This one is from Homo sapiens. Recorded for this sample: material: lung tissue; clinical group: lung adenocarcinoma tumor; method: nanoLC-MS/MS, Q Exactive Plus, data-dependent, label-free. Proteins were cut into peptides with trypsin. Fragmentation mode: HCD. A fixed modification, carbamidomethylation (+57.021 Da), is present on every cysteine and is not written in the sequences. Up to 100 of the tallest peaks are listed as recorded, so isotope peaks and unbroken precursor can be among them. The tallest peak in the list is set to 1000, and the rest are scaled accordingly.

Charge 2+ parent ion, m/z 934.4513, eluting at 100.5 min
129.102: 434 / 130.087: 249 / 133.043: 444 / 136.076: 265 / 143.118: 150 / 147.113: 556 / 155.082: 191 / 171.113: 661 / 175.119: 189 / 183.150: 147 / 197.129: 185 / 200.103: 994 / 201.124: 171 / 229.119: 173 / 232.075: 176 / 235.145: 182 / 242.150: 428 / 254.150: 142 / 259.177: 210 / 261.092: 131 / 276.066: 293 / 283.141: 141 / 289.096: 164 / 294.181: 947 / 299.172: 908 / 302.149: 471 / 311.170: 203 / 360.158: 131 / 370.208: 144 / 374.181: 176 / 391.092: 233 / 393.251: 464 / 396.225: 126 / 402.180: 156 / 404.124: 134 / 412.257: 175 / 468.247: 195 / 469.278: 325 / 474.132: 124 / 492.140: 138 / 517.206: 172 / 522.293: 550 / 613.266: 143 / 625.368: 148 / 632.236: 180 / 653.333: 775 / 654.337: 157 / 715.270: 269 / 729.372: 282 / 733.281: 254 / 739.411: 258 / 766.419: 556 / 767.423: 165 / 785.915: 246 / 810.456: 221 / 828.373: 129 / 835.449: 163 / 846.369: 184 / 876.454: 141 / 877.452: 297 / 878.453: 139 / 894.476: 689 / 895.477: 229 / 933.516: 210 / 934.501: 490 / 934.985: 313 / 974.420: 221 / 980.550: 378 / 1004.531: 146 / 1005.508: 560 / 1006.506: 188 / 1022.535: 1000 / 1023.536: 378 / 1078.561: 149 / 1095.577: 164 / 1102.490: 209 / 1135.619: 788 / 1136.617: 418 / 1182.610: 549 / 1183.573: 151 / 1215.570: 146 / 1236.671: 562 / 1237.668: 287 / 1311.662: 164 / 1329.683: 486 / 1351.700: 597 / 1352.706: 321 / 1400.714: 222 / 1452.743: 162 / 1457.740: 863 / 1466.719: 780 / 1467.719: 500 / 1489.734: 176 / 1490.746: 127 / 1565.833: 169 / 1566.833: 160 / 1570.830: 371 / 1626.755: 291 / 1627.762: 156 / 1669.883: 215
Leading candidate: LGACN[+0.9840]DTLQQLMEVFK
Est. probability: 0.99
PTMs: deamidation on N5
Monoisotopic mass: 1866.8856 Da
Precursor mass error: +1.3 ppm
Share of listed intensity explained: 60%
Bonds covered: 14 of 15
Organism: Homo sapiens
Observed mass: 1866.888 Da
Explained peaks: 129.102 is y1-18, 130.087 is y1-17, 133.043 is Imm-C(cam), 143.118 is a2, 147.113 is y1, 171.113 is b2, 201.124 is EV-28 internal, 229.119 is EV internal, 232.075 is AC internal, 242.150 is b3, 261.092 is ME internal, 276.066 is CN[+0.9840] internal, 289.096 is GAC internal, 294.181 is y2, 360.158 is MEV internal, 370.208 is LQQ internal, 391.092 is CN[+0.9840]D internal, 393.251 is y3, 402.180 is b4, 404.124 is GACN[+0.9840] internal, 492.140 is CN[+0.9840]DT internal, 517.206 is b5, 522.293 is y4, 632.236 is b6, 653.333 is y5, 654.337 is y5 13C, 715.270 is b7-18, 733.281 is b7, 766.419 is y6, 767.423 is y6 13C, 846.369 is b8, 877.452 is y7-17, 878.453 is y7-17 13C, 894.476 is y7, 895.477 is y7 13C, 974.420 is b9, 1004.531 is y8-18, 1005.508 is y8-17, 1006.506 is y8-17 13C, 1022.535 is y8, 1023.536 is y8 13C, 1102.490 is b10, 1135.619 is y9, 1136.617 is y9 13C, 1215.570 is b11, 1236.671 is y10, 1237.668 is y10 13C, 1351.700 is y11, 1352.706 is y11 13C, 1466.719 is y12, 1467.719 is y12 13C, 1626.755 is y13, 1627.762 is y13 13C